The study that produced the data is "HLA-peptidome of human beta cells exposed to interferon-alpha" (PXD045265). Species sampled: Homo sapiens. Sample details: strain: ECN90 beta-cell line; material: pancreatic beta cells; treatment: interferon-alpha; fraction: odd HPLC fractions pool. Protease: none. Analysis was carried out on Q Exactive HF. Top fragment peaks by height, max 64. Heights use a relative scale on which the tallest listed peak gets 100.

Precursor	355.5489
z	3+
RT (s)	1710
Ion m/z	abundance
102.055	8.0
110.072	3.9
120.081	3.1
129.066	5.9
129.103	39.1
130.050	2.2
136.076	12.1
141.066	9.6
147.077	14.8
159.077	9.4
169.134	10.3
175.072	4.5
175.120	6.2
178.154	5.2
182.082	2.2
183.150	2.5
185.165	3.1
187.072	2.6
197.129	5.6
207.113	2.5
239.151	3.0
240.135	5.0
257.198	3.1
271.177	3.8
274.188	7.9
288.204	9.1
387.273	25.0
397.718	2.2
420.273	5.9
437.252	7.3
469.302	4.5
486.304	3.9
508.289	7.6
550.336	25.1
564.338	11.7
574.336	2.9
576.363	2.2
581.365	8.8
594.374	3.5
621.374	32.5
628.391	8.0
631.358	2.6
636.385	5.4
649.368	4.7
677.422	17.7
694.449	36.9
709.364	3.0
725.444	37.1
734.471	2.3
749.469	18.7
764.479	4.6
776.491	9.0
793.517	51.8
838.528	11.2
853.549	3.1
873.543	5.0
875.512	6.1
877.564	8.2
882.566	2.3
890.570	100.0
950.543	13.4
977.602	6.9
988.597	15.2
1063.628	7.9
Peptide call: SSPVLHRLR (firm, 99%)
Modifications: none; Error: -0.2 ppm; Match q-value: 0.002; Species: Homo sapiens; Neutral mass: 1063.625 Da; Residues whose order the peaks leave open: H6-R7
Fragment ions: y(7) at 890.570, y(6) at 793.517, y(5) at 694.449, y(5)-NH3 at 677.422, a(2) at 147.077, y(4)-NH3 at 564.338, int PV-CO at 169.134, y(2) at 288.204, y(6)-NH3 at 776.491, y(4) at 581.365, b(8)-NH3^2+ at 437.252, y(8) at 977.602, y(1) at 175.120, int PV at 197.129, y(7)-NH3 at 873.543, b(2) at 175.072, Imm-H at 110.072, y(2)-NH3 at 271.177